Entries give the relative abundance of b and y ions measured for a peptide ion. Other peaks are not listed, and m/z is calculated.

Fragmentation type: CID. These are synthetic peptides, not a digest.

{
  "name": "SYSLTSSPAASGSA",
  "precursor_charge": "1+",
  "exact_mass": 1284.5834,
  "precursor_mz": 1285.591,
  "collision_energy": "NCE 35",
  "ms2": {"392.178": [7, "y5"], "463.215": [2, "y6"], "552.266": [16, "b5"], "560.267": [1000, "y7"], "639.298": [25, "b6"], "647.299": [287, "y8"], "726.330": [67, "b7"], "734.332": [200, "y9"], "823.383": [23, "b8"], "835.379": [212, "y10"], "894.420": [92, "b9"], "948.463": [128, "y11"], "965.457": [182, "b10"], "1035.495": [203, "y12"], "1052.490": [260, "b11"], "1109.511": [107, "b12"], "1196.543": [455, "b13"], "1198.559": [22, "y13"]}
}

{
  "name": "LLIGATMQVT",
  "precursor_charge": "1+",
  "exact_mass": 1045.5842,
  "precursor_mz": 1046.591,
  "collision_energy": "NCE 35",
  "ms2": {"347.193": [5, "y3"], "397.281": [6, "b4"], "468.318": [14, "b5"], "478.233": [11, "y4"], "569.366": [59, "b6"], "579.281": [11, "y5"], "650.318": [16, "y6"], "700.406": [81, "b7"], "707.339": [34, "y7"], "820.423": [79, "y8"], "828.465": [212, "b8"], "927.533": [1000, "b9"], "933.507": [19, "y9"]}
}

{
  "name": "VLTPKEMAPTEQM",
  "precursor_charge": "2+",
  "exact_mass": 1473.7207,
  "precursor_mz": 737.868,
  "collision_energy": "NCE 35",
  "ms2": {"213.160": [16, "b2"], "278.117": [83, "y2"], "314.207": [113, "b3"], "400.223": [7, "b7^2"], "407.159": [17, "y3"], "411.260": [6, "b4"], "484.268": [20, "b9^2"], "508.207": [14, "y4"], "539.355": [34, "b5"], "581.268": [588, "y10^2"], "599.313": [59, "b11^2"], "605.260": [1000, "y5"], "631.791": [757, "y11^2"], "663.342": [432, "b12^2"], "668.398": [57, "b6"], "676.297": [281, "y6"], "688.333": [61, "y12^2"], "799.438": [220, "b7"], "807.338": [40, "y7"], "870.475": [861, "b8"], "936.380": [22, "y8"], "967.528": [21, "b9"], "1064.475": [18, "y9"], "1068.576": [60, "b10"], "1161.528": [311, "y10"], "1197.618": [264, "b11"], "1262.576": [94, "y11"], "1325.677": [4, "b12"]}
}

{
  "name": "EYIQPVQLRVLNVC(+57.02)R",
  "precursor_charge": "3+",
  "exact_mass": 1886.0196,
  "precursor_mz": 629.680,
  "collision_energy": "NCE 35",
  "ms2": {"274.634": [1, "y4^2"], "293.113": [31, "b2"], "331.176": [3, "y5^2"], "335.150": [2, "y2"], "380.710": [1, "y6^2"], "406.197": [25, "b3"], "434.218": [8, "y3"], "458.761": [32, "y7^2"], "515.303": [46, "y8^2"], "534.256": [28, "b4"], "548.261": [32, "y4"], "564.314": [3, "b9^2"], "579.332": [103, "y9^2"], "631.309": [1, "b5"], "661.345": [25, "y5"], "670.390": [6, "b11^2"], "677.393": [1000, "y11^2"], "727.412": [4, "b12^2"], "730.377": [5, "b6"], "741.422": [373, "y12^2"], "760.413": [9, "y6"], "797.964": [168, "y13^2"], "856.961": [3, "b14^2"], "858.436": [7, "b7"], "879.496": [8, "y14^2"], "916.515": [1, "y7"], "971.520": [3, "b8"], "1029.599": [1, "y8"], "1127.621": [1, "b9"], "1157.657": [1, "y9"], "1226.689": [1, "b10"]}
}

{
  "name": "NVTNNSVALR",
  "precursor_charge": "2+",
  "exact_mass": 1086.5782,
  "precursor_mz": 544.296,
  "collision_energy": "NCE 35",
  "ms2": {"175.119": [39, "y1"], "214.119": [226, "b2"], "273.174": [1, "y5^2"], "288.203": [47, "y2"], "315.166": [41, "b3"], "330.195": [5, "y6^2"], "359.240": [161, "y3"], "387.217": [1, "y7^2"], "429.209": [47, "b4"], "437.741": [126, "y8^2"], "458.309": [51, "y4"], "487.275": [46, "y9^2"], "630.284": [16, "b6"], "659.383": [78, "y6"], "729.353": [34, "b7"], "773.426": [162, "y7"], "800.390": [12, "b8"], "874.474": [1000, "y8"], "913.474": [34, "b9"], "973.543": [1, "y9"]}
}

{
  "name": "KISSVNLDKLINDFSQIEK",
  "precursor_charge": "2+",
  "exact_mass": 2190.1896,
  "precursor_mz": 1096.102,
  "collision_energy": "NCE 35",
  "ms2": {"329.218": [18, "b3"], "389.239": [92, "y3"], "416.250": [9, "b4"], "493.287": [9, "b9^2"], "515.319": [113, "b5"], "517.298": [52, "y4"], "547.280": [19, "y9^2"], "604.330": [251, "y5"], "606.372": [40, "b11^2"], "629.362": [73, "b6"], "663.393": [14, "b12^2"], "667.869": [20, "y11^2"], "720.906": [49, "b13^2"], "725.383": [66, "y12^2"], "742.446": [236, "b7"], "751.398": [905, "y6"], "794.441": [69, "b14^2"], "837.957": [71, "b15^2"], "857.473": [942, "b8"], "866.425": [286, "y7"], "888.481": [37, "y15^2"], "901.986": [229, "b16^2"], "931.997": [137, "y16^2"], "958.528": [507, "b17^2"], "975.513": [645, "y17^2"], "980.468": [744, "y8"], "985.568": [444, "b9"], "1023.049": [893, "b18^2"], "1032.055": [525, "y18^2"], "1098.652": [39, "b10"], "1206.636": [649, "y10"], "1211.736": [791, "b11"], "1325.779": [221, "b12"], "1334.731": [1000, "y11"], "1440.806": [801, "b13"], "1449.758": [499, "y12"], "1562.842": [177, "y13"], "1587.874": [233, "b14"], "1674.906": [135, "b15"], "1676.885": [359, "y14"], "1775.954": [50, "y15"], "1802.965": [138, "b16"], "1862.986": [47, "y16"], "1916.049": [98, "b17"], "1950.018": [30, "y17"]}
}

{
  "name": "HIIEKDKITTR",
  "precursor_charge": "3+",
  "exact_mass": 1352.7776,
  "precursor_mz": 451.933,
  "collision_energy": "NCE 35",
  "ms2": {"175.119": [115, "y1"], "189.111": [2, "y3^2"], "247.142": [1, "b4^2"], "251.150": [256, "b2"], "276.167": [19, "y2"], "309.700": [91, "y5^2"], "311.190": [10, "b5^2"], "364.234": [30, "b3"], "367.214": [271, "y6^2"], "368.703": [500, "b6^2"], "377.214": [257, "y3"], "432.751": [329, "b7^2"], "489.293": [62, "b8^2"], "490.298": [351, "y4"], "493.277": [101, "b4"], "495.783": [87, "y8^2"], "539.816": [34, "b9^2"], "552.325": [1000, "y9^2"], "590.340": [99, "b10^2"], "608.867": [303, "y10^2"], "618.393": [120, "y5"], "621.372": [144, "b5"], "733.420": [57, "y6"], "736.399": [23, "b6"], "861.515": [16, "y7"], "864.494": [1, "b7"], "990.558": [7, "y8"], "1078.625": [1, "b9"], "1179.673": [1, "b10"]}
}

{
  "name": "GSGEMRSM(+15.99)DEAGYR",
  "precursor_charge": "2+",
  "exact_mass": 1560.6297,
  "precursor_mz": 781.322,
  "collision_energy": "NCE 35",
  "ms2": {"331.125": [7, "b4"], "338.182": [13, "y2"], "353.153": [94, "b7^2"], "395.204": [36, "y3"], "462.165": [8, "b5"], "466.241": [373, "y4"], "484.184": [6, "b9^2"], "548.705": [9, "b10^2"], "584.224": [245, "b11^2"], "595.283": [1000, "y5"], "612.735": [17, "b12^2"], "616.263": [287, "y10^2"], "618.266": [20, "b6"], "694.266": [18, "b13^2"], "709.295": [40, "y12^2"], "710.310": [47, "y6"], "752.811": [36, "y13^2"], "852.334": [10, "b8"], "857.346": [16, "y7"], "944.378": [29, "y8"], "967.361": [702, "b9"], "1096.403": [189, "b10"], "1100.479": [3, "y9"], "1167.441": [3, "b11"], "1224.462": [18, "b12"], "1360.562": [8, "y11"], "1387.525": [37, "b13"]}
}